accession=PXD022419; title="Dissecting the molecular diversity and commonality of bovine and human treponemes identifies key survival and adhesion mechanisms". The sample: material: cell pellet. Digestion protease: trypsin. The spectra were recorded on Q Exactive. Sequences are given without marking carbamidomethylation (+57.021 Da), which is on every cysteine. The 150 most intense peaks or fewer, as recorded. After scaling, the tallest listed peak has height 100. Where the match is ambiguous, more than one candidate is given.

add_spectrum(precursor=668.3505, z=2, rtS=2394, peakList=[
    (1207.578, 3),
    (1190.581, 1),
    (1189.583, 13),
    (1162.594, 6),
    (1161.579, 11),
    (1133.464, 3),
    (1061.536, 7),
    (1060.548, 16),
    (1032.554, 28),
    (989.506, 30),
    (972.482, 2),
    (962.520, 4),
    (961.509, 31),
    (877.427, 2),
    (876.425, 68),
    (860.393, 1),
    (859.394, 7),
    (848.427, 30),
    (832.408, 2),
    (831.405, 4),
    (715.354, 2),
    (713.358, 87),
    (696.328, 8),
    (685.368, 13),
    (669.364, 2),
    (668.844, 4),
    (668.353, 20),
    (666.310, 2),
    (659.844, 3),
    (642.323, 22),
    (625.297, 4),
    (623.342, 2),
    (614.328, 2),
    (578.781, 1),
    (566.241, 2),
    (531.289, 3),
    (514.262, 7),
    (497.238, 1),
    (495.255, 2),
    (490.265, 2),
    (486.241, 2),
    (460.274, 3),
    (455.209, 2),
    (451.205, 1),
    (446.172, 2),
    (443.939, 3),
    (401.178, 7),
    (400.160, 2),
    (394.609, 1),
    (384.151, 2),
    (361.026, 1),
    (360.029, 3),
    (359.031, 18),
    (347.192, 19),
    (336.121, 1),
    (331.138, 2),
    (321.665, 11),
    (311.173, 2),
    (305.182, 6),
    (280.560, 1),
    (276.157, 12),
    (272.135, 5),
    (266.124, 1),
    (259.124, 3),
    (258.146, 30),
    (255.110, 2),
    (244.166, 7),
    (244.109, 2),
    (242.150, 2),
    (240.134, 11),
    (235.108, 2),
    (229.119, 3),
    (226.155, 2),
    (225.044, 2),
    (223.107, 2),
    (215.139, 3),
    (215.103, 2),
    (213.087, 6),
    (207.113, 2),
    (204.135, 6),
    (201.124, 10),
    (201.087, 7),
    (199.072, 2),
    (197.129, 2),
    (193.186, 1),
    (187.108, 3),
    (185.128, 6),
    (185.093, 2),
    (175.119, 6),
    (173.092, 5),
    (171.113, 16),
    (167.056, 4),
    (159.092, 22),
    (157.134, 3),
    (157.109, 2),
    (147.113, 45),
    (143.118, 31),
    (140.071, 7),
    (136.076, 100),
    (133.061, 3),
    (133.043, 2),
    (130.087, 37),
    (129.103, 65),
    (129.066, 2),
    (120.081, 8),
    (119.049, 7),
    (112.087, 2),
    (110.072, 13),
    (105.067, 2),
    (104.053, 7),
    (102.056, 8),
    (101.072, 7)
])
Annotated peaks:
ion	m/z
imm. Q	101.072
imm. E	102.056
imm. R-NH3	112.087
y1-H2O+	129.103
y1-NH3+	130.087
imm. Y	136.076
y1+	147.113
internal LA-CO	157.134
internal AE-CO	173.092
internal LA	185.128
internal AE	201.087
internal AY-CO	207.113
internal AY	235.108
internal LQ	242.150
b2-NH3+	255.110
y2-H2O+	258.146
b2+	272.135
y2+	276.157
b5++	321.665
y3+	347.192
b3-NH3+	384.151
b3+	401.178
y4+	460.274
b8++	495.255
b4-NH3+	497.238
b4+	514.262
a5+	614.328
y5+	623.342
b5-NH3+	625.297
b5+	642.323
parent-NH3++	659.844
parent++	668.353
a6+	685.368
b6-NH3+	696.328
b6+	713.358
a7+	848.427
b7-NH3+	859.394
b7-NH3+ 13C	860.393
b7+	876.425
b7+ 13C	877.427
a8+	961.509
a8+ 13C	962.520
b8-NH3+	972.482
b8+	989.506
a9+	1032.554
b9+	1060.548
y10-H2O+	1161.579
b10+	1189.583
b10+ 13C	1190.581
Best candidate: RDELQAYLAEK
Reliability: 99%
PTMs: none; Molecular formula: C58H94N16O20; Bonds covered: 9 of 10; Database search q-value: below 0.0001; From protein: Pleiotropic regulatory protein (HMPREF9195_00283, A0AA87NSC9); Residues: 297-307